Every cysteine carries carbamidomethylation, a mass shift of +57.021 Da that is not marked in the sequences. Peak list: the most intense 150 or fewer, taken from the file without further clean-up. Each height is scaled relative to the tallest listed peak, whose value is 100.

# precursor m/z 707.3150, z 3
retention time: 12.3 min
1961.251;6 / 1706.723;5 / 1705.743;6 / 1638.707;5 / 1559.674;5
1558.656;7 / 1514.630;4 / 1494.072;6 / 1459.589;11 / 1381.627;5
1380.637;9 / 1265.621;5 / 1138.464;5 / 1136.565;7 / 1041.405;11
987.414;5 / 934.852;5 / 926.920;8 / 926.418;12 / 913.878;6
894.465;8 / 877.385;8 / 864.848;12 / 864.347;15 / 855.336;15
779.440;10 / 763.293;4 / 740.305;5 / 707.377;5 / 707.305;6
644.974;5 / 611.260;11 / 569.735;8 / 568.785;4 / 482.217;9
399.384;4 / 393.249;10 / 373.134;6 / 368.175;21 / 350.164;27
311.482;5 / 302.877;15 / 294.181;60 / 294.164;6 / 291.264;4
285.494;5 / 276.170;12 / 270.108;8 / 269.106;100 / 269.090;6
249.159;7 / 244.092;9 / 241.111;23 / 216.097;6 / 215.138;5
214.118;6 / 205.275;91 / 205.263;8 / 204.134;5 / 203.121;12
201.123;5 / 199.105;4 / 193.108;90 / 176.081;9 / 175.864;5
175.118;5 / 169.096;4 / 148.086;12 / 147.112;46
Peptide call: HMVNEEDENQDRETVFK (confident, 99%)
Theoretical neutral mass: 2118.9276 Da
Precursor error: -2.1 ppm
Matched intensity: 54%
Bonds covered: 12 of 16
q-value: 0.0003
Source protein: Nexilin (Nexn, Q7TPW1)
Position in protein: 218-234
Neutral mass: 2118.923 Da
Marked peaks: y1 = 147.112, int TV = 201.123, int VN = 214.118, int NE-CO = 216.097, a2 = 241.111, int NE = 244.092, b2 = 269.106, b2 M+1 = 270.108, y2-H2O = 276.170, y2 = 294.181, b3-H2O = 350.164, b3 = 368.175, int NEE = 373.134, y3 = 393.249, b4 = 482.217, y9^2 = 568.785, b5 = 611.260, b6 = 740.305, y6 = 779.440, b7 = 855.336, b14^2 = 864.347, b14^2 M+1 = 864.848, y7 = 894.465, b15^2 = 913.878, y15^2 = 926.418, y15^2 M+1 = 926.920, b16^2 = 987.414, y9 = 1136.565, y10 = 1265.621, y11 = 1380.637, y13 = 1638.707

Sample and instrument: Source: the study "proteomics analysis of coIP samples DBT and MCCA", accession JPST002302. The sample analysed here came from Mus musculus. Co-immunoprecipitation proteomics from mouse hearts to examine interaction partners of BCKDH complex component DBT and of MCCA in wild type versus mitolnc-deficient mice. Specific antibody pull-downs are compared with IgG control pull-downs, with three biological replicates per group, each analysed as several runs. Sample conditions: genotype: wild type; treatment: IgG control pull-down. Protease used: trypsin. Precursors were fragmented using HCD; instrument: Q Exactive.